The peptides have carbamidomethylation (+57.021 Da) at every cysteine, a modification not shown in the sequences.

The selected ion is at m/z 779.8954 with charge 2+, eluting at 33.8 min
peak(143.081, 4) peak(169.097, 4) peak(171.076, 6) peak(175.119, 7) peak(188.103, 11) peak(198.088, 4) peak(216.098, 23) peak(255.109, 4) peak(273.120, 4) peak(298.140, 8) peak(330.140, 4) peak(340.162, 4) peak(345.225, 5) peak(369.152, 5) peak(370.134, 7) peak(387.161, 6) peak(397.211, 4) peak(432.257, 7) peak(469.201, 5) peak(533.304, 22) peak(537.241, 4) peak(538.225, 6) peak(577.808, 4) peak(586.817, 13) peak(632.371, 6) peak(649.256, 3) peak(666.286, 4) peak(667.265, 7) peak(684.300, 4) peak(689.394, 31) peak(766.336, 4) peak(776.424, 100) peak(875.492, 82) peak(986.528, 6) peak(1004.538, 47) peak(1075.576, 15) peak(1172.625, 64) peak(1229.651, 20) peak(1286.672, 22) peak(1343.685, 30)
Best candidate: NTGGGPAEVSGVTSGIR (high)
Modifications: none; Chemical formula: C63H107N21O25; Matched intensity: 96%; Backbone bonds with an ion: 14 of 16; Source protein: Ysc84 actin-binding domain-containing protein (SMACR_08560, A0A8S9A4L9); Residues: 590-606
Labelled peaks:
ion	m/z
y1+	175.119
y3+	345.225
y4+	432.257
y5+	533.304
y6+	632.371
y7+	689.394
y8+	776.424
y9+	875.492
y10+	1004.538
y11+	1075.576
y12+	1172.625
y12++	586.817
y13+	1229.651
y14+	1286.672
y15+	1343.685
b2+	216.098
b3+	273.120
b4+	330.140
b5+	387.161
b8+	684.300
y10-H2O+	986.528
y12-H2O++	577.808
b2-H2O+	198.088
b3-H2O+	255.109
b5-H2O+	369.152
b5-NH3+	370.134
b7-H2O+	537.241
b7-NH3+	538.225
b8-H2O+	666.286
b8-NH3+	667.265
b9-NH3+	766.336
a2+	188.103
internal PA	169.097
internal PAE	298.140
internal PAEV	397.211

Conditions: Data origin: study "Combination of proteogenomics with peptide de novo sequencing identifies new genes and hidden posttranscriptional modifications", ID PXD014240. The sample comes from Sordaria macrospora. The sample: strain: R19027 (wild type); genotype: wild type; genome: PRJNA391581; material: mycelium; time: 7 days; medium: BMM liquid medium; method: trypsin digestion, pH 8. Proteins were proteolysed with trypsin.